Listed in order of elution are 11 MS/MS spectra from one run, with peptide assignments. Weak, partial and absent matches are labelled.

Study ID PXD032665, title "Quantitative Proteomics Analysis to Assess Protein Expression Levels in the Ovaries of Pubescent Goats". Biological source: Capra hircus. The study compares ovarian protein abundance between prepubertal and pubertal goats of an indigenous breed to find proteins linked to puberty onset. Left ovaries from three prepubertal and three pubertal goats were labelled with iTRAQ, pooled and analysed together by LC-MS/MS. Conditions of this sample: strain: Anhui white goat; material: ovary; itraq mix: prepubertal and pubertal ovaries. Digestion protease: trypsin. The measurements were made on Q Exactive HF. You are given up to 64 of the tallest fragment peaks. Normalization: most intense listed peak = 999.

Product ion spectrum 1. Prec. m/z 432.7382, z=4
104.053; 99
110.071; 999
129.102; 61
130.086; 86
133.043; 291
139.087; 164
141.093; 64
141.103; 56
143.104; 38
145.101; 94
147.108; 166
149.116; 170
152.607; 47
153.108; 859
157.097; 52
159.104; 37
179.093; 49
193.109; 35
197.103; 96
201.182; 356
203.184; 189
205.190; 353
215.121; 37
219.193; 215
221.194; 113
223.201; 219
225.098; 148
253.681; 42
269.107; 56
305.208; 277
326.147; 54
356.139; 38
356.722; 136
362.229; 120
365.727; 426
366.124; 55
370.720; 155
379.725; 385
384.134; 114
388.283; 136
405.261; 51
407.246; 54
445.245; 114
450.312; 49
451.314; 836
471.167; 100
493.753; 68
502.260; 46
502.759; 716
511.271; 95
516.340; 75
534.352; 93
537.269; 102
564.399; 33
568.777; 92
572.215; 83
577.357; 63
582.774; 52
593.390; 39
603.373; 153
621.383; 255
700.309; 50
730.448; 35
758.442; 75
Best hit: K[iTRAQ8plex]TSHMDC[Carbamidomethyl]IK[iTRAQ8plex]
Match confidence: favoured
Alternatives: [iTRAQ8plex]-KTSHMDC[Carbamidomethyl]IK[iTRAQ8plex] (outside chance)
The site of the modification is ambiguous.
Fragment ions, assuming the first: {"H immonium": 110.071, "y1": 451.314, "b6++": 502.759, "b4++": 379.725, "C(cam) immonium": 133.043, "cleaved tag": 305.208, "b3": 621.383, "b4-H2O++": 370.720, "b3-H2O": 603.373, "b5++": 445.245, "HMD internal": 384.134, "SHMD internal": 471.167, "M immonium": 104.053, "b2": 534.352, "b2-H2O": 516.340, "b4": 758.442, "b6-H2O++": 493.753, "TSH internal": 326.147, "b7++": 582.774, "a3": 593.390, "SHM internal": 356.139, "a4": 730.448, "y2": 564.399}

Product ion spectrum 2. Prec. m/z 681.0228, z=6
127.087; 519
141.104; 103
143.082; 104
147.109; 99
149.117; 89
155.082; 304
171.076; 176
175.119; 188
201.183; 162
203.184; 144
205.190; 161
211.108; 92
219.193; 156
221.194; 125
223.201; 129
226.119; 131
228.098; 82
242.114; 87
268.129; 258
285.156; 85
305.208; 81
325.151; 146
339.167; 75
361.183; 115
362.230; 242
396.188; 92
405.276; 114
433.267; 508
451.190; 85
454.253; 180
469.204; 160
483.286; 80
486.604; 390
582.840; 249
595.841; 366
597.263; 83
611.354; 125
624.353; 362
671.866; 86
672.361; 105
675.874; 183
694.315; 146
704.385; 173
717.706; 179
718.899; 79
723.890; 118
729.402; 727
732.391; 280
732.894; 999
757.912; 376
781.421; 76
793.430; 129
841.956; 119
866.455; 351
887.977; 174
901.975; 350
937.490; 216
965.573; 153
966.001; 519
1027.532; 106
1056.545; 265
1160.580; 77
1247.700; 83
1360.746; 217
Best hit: unassigned

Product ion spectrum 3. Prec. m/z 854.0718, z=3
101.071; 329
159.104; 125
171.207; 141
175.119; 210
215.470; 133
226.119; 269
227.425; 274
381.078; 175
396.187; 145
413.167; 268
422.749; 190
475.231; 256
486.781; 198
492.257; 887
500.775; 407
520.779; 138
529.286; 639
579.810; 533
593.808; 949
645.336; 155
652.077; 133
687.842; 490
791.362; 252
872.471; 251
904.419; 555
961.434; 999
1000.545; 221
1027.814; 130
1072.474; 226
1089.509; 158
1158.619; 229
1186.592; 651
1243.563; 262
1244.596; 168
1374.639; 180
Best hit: [iTRAQ8plex]-RGP[Oxidation]P[Oxidation]GAQGEMGPQGP[Oxidation]P[Oxidation]GEP[Oxidation]GFR
Match confidence: favoured
Alternatives: none
Fragment ions: {"y9": 961.434, "b9++": 593.808, "y4": 492.257, "b9": 1186.592, "b8++": 529.286, "y8": 904.419, "b11++": 687.842, "b7++": 500.775, "Q immonium": 101.071, "PQ internal": 226.119, "P[Oxidation]P[Oxidation]GE internal": 413.167, "y12": 1243.563, "y4-NH3": 475.231, "y7": 791.362, "a9": 1158.619, "y10-NH3": 1072.474, "b7": 1000.545, "y1": 175.119, "y10": 1089.509, "y7++": 396.187, "b8-NH3++": 520.779}

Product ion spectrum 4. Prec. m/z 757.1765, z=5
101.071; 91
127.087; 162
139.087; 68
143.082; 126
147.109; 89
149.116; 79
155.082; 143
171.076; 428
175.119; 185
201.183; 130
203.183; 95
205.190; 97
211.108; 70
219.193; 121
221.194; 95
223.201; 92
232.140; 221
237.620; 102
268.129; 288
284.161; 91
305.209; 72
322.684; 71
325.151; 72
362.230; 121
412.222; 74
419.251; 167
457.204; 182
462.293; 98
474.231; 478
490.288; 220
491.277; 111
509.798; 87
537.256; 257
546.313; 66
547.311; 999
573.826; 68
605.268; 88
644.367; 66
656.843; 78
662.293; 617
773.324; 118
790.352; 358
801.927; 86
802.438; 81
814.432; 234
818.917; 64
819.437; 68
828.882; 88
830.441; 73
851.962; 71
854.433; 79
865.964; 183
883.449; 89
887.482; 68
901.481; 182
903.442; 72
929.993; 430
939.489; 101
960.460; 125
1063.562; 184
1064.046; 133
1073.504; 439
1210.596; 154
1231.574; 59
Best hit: [iTRAQ8plex]-GGAGPP[Oxidation]GP[Oxidation]EGGK[iTRAQ8plex]GAAGPP[Oxidation]GPP[Oxidation]GSAGTP[Oxidation]GLQGMP[Oxidation]GER
Match confidence: favoured
Alternatives: none
Fragment ions: {"b4": 547.311, "y6": 662.293, "y4": 474.231, "y10": 1073.504, "b16++": 929.993, "P[Oxidation]G internal": 171.076, "y7": 790.352, "GPP[Oxidation] internal": 268.129, "y10++": 537.256, "b7": 814.432, "b3": 490.288, "y1": 175.119, "b19++": 1063.562, "b14++": 865.964, "b15++": 901.481, "y4-NH3": 457.204, "b2": 419.251, "GP-CO internal": 127.087, "GP internal": 155.082, "AA internal": 143.082, "y9": 960.460, "b1": 362.230, "y7-NH3": 773.324, "y4++": 237.620, "a3": 462.293, "P[Oxidation]GL internal": 284.161, "Q immonium": 101.071, "y17++": 828.882, "y5": 605.268, "b12++": 801.927, "b13++": 830.441, "GPP[Oxidation]G internal": 325.151, "y8": 903.442, "PP[Oxidation] internal": 211.108, "b5": 644.367, "y12": 1231.574}

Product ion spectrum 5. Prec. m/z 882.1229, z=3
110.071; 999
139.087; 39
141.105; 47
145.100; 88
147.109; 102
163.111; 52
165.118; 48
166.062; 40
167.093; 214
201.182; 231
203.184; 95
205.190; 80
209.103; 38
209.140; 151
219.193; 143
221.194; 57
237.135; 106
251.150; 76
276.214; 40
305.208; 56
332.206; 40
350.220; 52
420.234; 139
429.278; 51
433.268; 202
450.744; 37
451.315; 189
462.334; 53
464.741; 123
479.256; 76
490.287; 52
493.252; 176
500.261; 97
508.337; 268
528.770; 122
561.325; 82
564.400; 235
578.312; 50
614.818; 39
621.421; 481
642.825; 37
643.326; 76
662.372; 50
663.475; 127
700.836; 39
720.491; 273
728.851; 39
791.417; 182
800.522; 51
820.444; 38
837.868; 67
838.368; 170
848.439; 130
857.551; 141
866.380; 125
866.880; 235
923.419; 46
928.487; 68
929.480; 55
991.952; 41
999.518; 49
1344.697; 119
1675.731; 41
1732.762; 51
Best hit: [iTRAQ8plex]-QQTEHAVEGDC[Carbamidomethyl]DIH[Carbamidomethyl]VLK[iTRAQ8plex]
Match confidence: uncertain
Alternatives: [iTRAQ8plex]-QQTEHAVEGD[Carbamidomethyl]C[Carbamidomethyl]DIHVLK[iTRAQ8plex] (outside chance); [iTRAQ8plex]-QQTEHAVE[Carbamidomethyl]GDC[Carbamidomethyl]DIHVLK[iTRAQ8plex] (outside chance)
The site of the modification is ambiguous.
Fragment ions, assuming the first: {"H immonium": 110.071, "y2": 564.400, "b1": 433.268, "y1": 451.315, "b4": 791.417, "y4": 857.551, "y3": 663.475, "b5++": 464.741, "b6++": 500.261, "b2": 561.325, "b5": 928.487, "b12++": 837.868, "y4++": 429.278, "b3": 662.372, "b6": 999.518, "b9++": 642.825}

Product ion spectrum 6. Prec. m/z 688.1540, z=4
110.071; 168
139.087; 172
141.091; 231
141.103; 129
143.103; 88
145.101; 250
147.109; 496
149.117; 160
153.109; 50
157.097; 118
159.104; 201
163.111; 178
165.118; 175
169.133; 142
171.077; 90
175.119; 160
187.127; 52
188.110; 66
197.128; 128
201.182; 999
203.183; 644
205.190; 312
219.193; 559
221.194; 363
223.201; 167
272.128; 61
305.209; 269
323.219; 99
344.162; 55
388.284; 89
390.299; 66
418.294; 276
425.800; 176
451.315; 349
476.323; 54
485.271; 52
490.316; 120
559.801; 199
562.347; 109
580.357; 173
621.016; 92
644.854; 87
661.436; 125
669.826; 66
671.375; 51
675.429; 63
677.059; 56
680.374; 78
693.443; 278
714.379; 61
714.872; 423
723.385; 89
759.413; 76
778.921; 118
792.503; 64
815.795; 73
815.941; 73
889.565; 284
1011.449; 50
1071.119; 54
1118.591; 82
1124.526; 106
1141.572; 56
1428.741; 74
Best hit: [iTRAQ8plex]-LK[iTRAQ8plex]EC[Carbamidomethyl]C[Propionamide]DK[iTRAQ8plex]PVLEK[iTRAQ8plex]
Match confidence: favoured
Alternatives: none
Fragment ions: {"b6++": 714.872, "y1": 451.315, "y5": 889.565, "y3": 693.443, "b1": 418.294, "cleaved tag": 305.209, "b2++": 425.800, "y2": 580.357, "y6++": 661.436, "b3++": 490.316, "y2-H2O": 562.347, "b7+++": 621.016, "b6": 1428.741, "a1": 390.299, "y4": 792.503, "y3-H2O": 675.429}

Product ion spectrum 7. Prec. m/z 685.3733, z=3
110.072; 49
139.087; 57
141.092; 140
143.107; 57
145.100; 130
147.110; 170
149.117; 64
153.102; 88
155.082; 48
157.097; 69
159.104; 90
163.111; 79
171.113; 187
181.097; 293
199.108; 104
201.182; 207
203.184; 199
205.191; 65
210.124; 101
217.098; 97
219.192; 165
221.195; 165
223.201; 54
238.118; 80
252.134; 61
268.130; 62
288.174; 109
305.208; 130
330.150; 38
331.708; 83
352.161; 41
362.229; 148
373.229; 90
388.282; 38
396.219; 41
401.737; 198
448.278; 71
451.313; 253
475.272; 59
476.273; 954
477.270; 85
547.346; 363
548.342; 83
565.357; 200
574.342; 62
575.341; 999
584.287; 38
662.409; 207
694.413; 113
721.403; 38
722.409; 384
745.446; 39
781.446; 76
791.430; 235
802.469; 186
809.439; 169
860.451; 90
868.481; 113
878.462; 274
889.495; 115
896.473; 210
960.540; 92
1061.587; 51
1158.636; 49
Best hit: [iTRAQ8plex]-GNVFSSPTASGT[Dehydrated]PNK[iTRAQ8plex]
Match confidence: probable
Alternatives: none
Chemical formula: C76[13C]14H144N24[15N]2O28; Theoretical neutral mass: 2053.1054 Da; Error: -3.6 ppm; Share of listed intensity explained: 70%; Cleavages seen: 14 of 14; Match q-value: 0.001; Stretches of unproven order: none
Fragment ions: {"b3": 575.341, "b2": 476.273, "b4": 722.409, "a3": 547.346, "T[Dehydrated]P internal": 181.097, "b6-H2O": 878.462, "y1": 451.313, "b5-H2O": 791.430, "b6": 896.473, "y3": 662.409, "y2": 565.357, "y5++": 401.737, "PT-CO internal": 171.113, "y5": 802.469, "b5": 809.439, "b1": 362.229, "cleaved tag": 305.208, "y6": 889.495, "a6": 868.481, "a4": 694.413, "PT internal": 199.108, "y7": 960.540, "y4++": 373.229, "T[Dehydrated]P-CO internal": 153.102, "y3++": 331.708, "GT[Dehydrated]P internal": 238.118, "a5": 781.446, "a2": 448.278, "y8": 1061.587, "y9": 1158.636, "GT[Dehydrated]PN internal": 352.161, "y4": 745.446}

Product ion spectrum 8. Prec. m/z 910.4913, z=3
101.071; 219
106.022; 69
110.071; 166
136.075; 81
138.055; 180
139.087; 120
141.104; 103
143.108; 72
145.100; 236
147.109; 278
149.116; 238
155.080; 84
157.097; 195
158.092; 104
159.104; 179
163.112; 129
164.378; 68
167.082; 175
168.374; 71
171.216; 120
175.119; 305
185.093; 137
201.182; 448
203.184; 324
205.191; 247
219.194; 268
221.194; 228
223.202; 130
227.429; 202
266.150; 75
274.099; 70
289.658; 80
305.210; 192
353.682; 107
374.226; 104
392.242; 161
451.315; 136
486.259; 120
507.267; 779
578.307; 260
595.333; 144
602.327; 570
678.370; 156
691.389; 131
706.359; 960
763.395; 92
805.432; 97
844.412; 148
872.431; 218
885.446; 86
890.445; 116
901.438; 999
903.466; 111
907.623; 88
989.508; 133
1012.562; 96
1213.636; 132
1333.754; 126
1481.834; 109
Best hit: [iTRAQ8plex]-SDAQPSVFLFK[iTRAQ8plex]PSDE[Carbamidomethyl]QLR
Match confidence: favoured
Alternatives: none
Fragment ions: {"y7": 901.438, "b4": 706.359, "b2": 507.267, "y4": 602.327, "y1": 175.119, "b3": 578.307, "Q immonium": 101.071, "b6-H2O": 872.431, "PS-CO internal": 157.097, "cleaved tag": 305.210, "PS-H2O internal": 167.082, "b1": 392.242, "a4": 678.370, "PS internal": 185.093, "b7": 989.508, "y8": 1333.754, "b6": 890.445, "y1-NH3": 158.092, "y14++": 1012.562}

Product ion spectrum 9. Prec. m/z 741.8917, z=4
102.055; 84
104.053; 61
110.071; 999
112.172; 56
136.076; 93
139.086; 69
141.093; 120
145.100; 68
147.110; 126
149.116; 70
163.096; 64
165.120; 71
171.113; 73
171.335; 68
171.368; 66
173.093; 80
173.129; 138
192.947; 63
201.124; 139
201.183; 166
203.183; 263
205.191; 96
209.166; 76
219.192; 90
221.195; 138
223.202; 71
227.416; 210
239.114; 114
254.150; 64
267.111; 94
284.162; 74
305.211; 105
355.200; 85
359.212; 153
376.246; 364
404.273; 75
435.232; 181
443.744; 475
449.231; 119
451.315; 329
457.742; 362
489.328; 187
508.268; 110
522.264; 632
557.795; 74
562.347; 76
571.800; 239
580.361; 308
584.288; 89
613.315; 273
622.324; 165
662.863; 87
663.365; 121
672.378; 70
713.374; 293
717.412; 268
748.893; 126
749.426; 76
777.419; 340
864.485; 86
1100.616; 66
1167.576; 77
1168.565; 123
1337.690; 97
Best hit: [iTRAQ8plex]-ALC[Propionamide]NHEVTVTAIGIGDMFHEK[iTRAQ8plex]
Match confidence: favoured
Alternatives: none
Fragment ions: {"H immonium": 110.071, "b6++": 522.264, "b1": 376.246, "b5++": 457.742, "b4": 777.419, "y1": 451.315, "y2": 580.361, "b10-H2O++": 713.374, "b8-H2O++": 613.315, "y3": 717.412, "b7++": 571.800, "b2": 489.328, "b8++": 622.324, "y3++": 359.212, "VT internal": 201.124, "VT-CO internal": 173.129, "b11-H2O++": 748.893, "b9-H2O++ M+1": 663.365, "b5-NH3++": 449.231, "cleaved tag": 305.211, "y9": 1337.690, "y7++": 584.288, "b9-H2O++": 662.863, "y4": 864.485, "E immonium": 102.055, "TA internal": 173.093, "y7": 1167.576, "y2-H2O": 562.347, "a4": 749.426, "IG internal": 171.113, "M immonium": 104.053}

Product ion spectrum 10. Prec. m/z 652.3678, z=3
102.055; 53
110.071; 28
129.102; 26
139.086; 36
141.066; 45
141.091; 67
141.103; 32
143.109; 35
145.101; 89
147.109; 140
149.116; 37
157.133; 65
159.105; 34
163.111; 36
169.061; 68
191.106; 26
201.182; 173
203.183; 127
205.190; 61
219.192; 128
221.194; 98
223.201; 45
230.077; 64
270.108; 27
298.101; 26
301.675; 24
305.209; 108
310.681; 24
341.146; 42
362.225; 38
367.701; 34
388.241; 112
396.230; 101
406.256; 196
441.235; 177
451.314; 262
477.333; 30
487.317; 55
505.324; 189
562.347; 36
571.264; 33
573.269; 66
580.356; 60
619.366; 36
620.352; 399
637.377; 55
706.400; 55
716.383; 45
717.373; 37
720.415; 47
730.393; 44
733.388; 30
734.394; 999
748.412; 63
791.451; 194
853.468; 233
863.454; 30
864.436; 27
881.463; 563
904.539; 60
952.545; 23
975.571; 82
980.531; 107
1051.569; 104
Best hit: [iTRAQ8plex]-TVDNFVALAT[Dehydrated]GEK[iTRAQ8plex]
Match confidence: probable
Alternatives: none
Chemical formula: C74[13C]14H143N21[15N]2O26; Theoretical neutral mass: 1954.0985 Da; Error: -8.7 ppm; Share of listed intensity explained: 68%; Cleavages seen: 12 of 12; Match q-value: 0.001; Species: Capra hircus; Stretches of unproven order: none
Fragment ions: {"b4": 734.394, "b5": 881.463, "b3": 620.352, "y1": 451.314, "a5": 853.468, "b1": 406.256, "y5": 791.451, "b2": 505.324, "cleaved tag": 305.209, "b6": 980.531, "b7": 1051.569, "y5++": 396.230, "y7": 975.571, "DN internal": 230.077, "y2": 580.356, "y6": 904.539, "y3": 637.377, "b2-H2O": 487.317, "a4": 706.400, "E immonium": 102.055, "y4": 720.415, "T[Dehydrated]G internal": 141.066, "b4-H2O": 716.383, "AT[Dehydrated]GE internal": 341.146, "b4-NH3": 717.373, "y2-H2O": 562.347, "y3-H2O": 619.366, "a2": 477.333, "b5-H2O": 863.454, "b5-NH3": 864.436, "T[Dehydrated]GE internal": 270.108, "y3-NH3++": 310.681}

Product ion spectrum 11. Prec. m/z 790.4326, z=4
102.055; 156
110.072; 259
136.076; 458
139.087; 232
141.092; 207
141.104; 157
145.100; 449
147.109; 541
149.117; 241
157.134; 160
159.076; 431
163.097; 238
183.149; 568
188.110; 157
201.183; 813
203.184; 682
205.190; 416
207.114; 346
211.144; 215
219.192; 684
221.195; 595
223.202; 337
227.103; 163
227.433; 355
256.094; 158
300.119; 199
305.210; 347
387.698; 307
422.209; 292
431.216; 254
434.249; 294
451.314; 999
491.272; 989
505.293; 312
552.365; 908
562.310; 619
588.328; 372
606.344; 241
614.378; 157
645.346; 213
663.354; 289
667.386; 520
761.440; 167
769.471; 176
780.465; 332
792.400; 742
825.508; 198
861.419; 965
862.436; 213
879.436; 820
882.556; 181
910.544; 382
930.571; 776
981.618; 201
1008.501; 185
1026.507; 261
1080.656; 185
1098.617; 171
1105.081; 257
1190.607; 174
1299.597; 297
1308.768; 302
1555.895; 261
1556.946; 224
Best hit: [iTRAQ8plex]-E[Carbamidomethyl]ATESFASDPILYRPVAVALDTK[iTRAQ8plex]
Match confidence: uncertain
Alternatives: [iTRAQ8plex]-EATE[Carbamidomethyl]SFASDPILYRPVAVALDTK[iTRAQ8plex] (outside chance)
The site of the modification is ambiguous.
Fragment ions, assuming the first: {"y1": 451.314, "b1": 491.272, "b5-H2O": 861.419, "y2": 552.365, "b5": 879.436, "y14++": 930.571, "b4": 792.400, "b2": 562.310, "PI-CO internal": 183.149, "y3": 667.386, "Y immonium": 136.076, "AS internal": 159.076, "cleaved tag": 305.210, "y4": 780.465, "b9": 1299.597, "b3": 663.354, "b6": 1026.507, "b17++": 1105.081, "PI internal": 211.144, "b3-H2O": 645.346, "SDP internal": 300.119, "y12++": 825.508, "b6-H2O": 1008.501, "E immonium": 102.055}